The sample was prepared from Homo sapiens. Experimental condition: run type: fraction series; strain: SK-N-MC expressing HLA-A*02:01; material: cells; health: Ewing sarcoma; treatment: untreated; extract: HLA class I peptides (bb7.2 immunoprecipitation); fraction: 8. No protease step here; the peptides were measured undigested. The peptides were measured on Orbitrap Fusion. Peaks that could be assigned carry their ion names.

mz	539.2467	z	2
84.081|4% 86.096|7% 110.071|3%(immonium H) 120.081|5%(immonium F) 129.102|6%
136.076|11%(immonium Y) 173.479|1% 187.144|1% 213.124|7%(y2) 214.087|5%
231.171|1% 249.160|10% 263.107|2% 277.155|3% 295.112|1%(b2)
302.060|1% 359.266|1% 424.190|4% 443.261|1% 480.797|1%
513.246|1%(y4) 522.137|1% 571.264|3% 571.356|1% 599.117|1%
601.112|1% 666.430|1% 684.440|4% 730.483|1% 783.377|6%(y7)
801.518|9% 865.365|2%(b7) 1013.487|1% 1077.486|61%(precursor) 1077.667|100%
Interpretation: FM(+15.99)GNVYHPP (0.90)
Modified residues: oxidation on M2
Molecular formula: C50H68N12O13S
Intensity explained: 35%
Bond coverage: 3 of 8
Taxon: Homo sapiens
Measured neutral mass: 1076.479 Da